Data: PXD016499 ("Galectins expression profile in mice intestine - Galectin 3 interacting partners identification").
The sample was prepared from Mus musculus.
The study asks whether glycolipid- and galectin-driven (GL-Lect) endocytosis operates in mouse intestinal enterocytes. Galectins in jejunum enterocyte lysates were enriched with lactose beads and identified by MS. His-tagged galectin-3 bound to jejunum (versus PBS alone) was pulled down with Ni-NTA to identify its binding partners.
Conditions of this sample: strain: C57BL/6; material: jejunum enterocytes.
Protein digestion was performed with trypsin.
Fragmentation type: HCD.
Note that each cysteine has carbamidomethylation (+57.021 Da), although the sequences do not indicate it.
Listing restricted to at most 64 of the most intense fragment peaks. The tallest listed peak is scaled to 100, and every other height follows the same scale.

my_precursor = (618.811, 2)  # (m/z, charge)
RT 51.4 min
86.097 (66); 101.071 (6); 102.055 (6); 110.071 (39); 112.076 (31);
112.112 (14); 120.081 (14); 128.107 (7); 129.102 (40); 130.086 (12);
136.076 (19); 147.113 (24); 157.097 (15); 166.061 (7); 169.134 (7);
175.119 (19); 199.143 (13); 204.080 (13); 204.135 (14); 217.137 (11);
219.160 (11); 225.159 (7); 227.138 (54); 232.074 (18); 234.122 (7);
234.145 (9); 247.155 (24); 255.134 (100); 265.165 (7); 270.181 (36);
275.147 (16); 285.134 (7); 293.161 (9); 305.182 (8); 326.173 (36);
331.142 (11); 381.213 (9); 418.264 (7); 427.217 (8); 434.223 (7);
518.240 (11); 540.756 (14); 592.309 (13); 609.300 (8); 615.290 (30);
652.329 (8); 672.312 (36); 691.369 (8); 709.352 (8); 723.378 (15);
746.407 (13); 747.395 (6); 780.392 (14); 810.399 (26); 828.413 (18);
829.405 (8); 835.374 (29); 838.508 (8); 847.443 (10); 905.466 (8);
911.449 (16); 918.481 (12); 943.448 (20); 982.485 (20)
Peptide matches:
1. [+26.0157]-IDATSASM[+15.9949]LASK, high
Backbone bonds with an ion: 10 of 11
Protein match: Protein disulfide-isomerase A4 (Pdia4, P08003)
Measured neutral mass: 1235.607 Da
Stretches of unproven order: I1-D2
Annotated peaks:
147.113,y1 +K
234.145,y2 +S
305.182,y3 +A
418.264,y4 +L
652.329,y6 +SM[+15.9949]
723.378,y7 +A
810.399,y8 +S
911.449,y9 +T
982.485,y10 +A
255.134,b2 +[+26.0157]-ID
326.173,b3 +A
427.217,b4 +T
672.312,b7 +SAS
129.102,y1-H2O
130.086,y1-NH3
746.407,y8-CH4SO
918.481,y10-CH4SO
540.756,y11-NH3^2
112.112,a1
227.138,a2
86.097,imm(L/I)